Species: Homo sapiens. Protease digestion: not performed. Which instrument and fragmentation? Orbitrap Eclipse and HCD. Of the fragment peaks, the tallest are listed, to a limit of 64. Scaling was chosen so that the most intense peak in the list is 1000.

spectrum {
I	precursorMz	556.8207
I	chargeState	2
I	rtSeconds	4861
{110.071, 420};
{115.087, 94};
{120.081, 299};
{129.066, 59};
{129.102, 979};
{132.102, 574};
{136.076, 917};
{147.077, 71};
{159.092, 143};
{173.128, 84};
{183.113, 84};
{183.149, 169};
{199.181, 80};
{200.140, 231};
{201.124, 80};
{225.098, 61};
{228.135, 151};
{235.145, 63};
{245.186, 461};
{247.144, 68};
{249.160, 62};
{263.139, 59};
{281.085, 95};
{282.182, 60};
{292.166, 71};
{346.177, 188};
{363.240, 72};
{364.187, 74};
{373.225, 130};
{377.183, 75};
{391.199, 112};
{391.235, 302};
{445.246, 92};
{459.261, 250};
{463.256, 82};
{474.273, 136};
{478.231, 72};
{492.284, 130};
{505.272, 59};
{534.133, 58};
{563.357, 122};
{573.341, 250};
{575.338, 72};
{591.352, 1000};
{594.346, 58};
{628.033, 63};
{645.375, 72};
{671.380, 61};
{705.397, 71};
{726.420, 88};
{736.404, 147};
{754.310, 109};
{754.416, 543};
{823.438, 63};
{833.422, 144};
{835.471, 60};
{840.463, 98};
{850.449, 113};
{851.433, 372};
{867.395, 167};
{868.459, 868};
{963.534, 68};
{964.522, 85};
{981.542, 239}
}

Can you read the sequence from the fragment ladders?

At charge 2+, a precursor m/z of 556.8207 gives a neutral mass of 1111.627 Da.

With a proton (1.007) as the starting point, the b ladder from the N-terminus reads:
b2 292.166: +291.159 = a gap consistent with K + Y
b3 391.235: +99.069 = V
b4 492.284: +101.049 = T
b5 591.352: +99.068 = V
b6 754.416: +163.064 = Y
b7 868.459: +114.043 = N
b8 981.542: +113.083 = L/I
Subtract the last b ion from the whole peptide (MH+, less water): 113.08 = L/I

That gives [gap 291.159]VTVYNLL; these steps do not settle the rest. L is written for L/I.

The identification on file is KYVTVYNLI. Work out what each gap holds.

291.159 = KY (calculated 291.158)
The peptide's calculated mass is 1111.628 Da.

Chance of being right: 99%
Interpreted peaks: b5 591.352 | immonium Y 136.076 | b7 868.459 | y1 132.102 | b6 754.416 | y2 245.186 | b7-NH3 851.433 | b3 391.235 | b5-H2O 573.341 | b8 981.542 | internal-NL-CO 200.140 | internal-YVT-H2O 346.177 | internal-NL 228.135 | b6-H2O 736.404 | b4-H2O 474.273 | b3-H2O 373.225 | b4 492.284 | a5 563.357 | b7-H2O 850.449 | internal-YNL 391.199 | a7 840.463 | a6 726.420 | b8-NH3 964.522 | internal-VT-H2O 183.113 | internal-VT-CO 173.128 | internal-YVTV 463.256 | internal-VT 201.124 | internal-VYN 377.183 | internal-YVT 364.187 | internal-TVYN 478.231 | a3 363.240 | b2 292.166 | b8-H2O 963.534 | internal-YV-CO 235.145 | internal-YV 263.139 | y4-NH3 505.272